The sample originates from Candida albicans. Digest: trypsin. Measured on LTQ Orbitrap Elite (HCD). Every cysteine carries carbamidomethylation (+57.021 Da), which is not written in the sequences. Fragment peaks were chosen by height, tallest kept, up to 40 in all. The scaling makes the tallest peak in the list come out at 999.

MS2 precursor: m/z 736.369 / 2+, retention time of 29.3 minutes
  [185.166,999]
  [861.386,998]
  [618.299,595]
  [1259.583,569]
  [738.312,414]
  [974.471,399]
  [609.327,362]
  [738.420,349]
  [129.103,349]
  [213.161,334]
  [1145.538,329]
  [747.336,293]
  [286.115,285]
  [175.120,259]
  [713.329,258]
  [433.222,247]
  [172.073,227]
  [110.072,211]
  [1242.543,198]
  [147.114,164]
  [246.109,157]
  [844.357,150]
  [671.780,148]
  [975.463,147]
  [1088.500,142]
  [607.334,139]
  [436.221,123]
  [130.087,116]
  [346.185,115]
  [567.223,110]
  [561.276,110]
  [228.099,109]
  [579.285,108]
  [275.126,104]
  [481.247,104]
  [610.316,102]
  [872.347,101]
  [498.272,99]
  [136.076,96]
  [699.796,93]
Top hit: IVNGNINEGQSGNR
Confidence: confident
Elemental formula: C58H98N22O23; Theoretical neutral mass: 1470.7175 Da; Matched intensity: 62%; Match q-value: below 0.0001; Protein: Oxysterol-binding protein related protein (OSH2, A0A1D8PE79); Location: 1157-1170; Taxon: Candida albicans; Precursor neutral mass: 1470.723 Da
Assigned peaks:
| m/z | ion |
|---|---|
| 175.120 | y1 |
| 346.185 | y3 |
| 433.222 | y4 |
| 561.276 | y5 |
| 618.299 | y6 |
| 747.336 | y7 |
| 861.386 | y8 |
| 974.471 | y9 |
| 1145.538 | y11 |
| 1259.583 | y12 |
| 213.161 | b2 |
| 498.272 | b5 |
| 844.357 | y8-NH3 |
| 1242.543 | y12-NH3 |
| 481.247 | b5-NH3 |
| 185.166 | a2 |
| 172.073 | int NG |
| 286.115 | int NGN |